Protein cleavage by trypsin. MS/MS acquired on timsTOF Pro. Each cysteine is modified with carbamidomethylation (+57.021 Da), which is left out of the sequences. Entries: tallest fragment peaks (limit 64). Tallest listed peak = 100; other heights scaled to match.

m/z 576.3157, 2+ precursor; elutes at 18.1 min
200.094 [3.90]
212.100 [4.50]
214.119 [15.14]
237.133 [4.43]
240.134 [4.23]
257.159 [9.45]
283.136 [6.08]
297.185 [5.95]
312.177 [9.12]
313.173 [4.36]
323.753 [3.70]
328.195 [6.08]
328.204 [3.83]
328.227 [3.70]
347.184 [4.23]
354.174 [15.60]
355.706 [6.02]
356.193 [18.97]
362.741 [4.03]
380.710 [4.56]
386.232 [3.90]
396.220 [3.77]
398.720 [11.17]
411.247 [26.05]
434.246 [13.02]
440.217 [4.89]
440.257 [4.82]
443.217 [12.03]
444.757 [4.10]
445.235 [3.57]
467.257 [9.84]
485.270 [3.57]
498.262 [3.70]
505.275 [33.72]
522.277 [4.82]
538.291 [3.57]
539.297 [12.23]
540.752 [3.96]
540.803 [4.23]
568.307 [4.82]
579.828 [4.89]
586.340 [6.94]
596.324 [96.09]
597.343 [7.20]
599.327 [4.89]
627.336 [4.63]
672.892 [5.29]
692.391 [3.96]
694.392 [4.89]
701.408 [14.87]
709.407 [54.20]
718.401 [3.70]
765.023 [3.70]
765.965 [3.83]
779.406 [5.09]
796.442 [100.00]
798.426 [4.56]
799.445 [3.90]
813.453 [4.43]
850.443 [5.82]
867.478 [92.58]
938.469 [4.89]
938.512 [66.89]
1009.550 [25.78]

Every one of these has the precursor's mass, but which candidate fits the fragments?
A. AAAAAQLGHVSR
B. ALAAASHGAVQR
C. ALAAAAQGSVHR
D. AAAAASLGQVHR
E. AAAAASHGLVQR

AAAAASLGQVHR, listed as D.

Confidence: very strong
Labelled peaks: b3 = 214.119; internal VH = 237.133; y2 = 312.177; a5 = 328.195; b5 = 356.193; y7 2+ = 398.720; y3 = 411.247; y8 2+ = 434.246; b6 = 443.217; y10 2+ = 505.275; y4-NH3 = 522.277; b7-H2O = 538.291; y4 = 539.297; y11 2+ = 540.803; y5 = 596.324; y6-NH3 = 692.391; y6 = 709.407; y7-NH3 = 779.406; y7 = 796.442; y8-NH3 = 850.443; y8 = 867.478; y9 = 938.512; y10 = 1009.550